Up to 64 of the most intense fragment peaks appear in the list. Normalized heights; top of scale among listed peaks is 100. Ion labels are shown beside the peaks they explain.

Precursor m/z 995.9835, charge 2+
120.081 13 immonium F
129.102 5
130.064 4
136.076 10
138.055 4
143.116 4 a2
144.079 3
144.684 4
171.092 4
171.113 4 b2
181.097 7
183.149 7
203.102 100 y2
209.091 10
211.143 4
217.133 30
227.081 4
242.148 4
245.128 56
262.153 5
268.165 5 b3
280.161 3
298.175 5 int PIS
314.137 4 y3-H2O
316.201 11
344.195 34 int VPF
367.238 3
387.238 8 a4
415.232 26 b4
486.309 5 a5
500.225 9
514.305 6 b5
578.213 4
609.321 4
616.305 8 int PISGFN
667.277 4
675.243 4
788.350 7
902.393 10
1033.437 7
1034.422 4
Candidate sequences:
- AVPFVPISGFNGDNMLEPS: 0.80
- other: 0.20
Measured neutral mass: 1989.952 Da

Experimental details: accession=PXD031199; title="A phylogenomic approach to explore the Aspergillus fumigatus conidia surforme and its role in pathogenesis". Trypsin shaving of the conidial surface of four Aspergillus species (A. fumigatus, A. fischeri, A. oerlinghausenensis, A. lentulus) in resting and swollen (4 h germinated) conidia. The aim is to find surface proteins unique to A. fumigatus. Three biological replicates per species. Sample details: material: conidial surface peptides (trypsin shaving); medium: potato dextrose agar. For digestion, trypsin was used. Acquisition instrument: Q Exactive HF.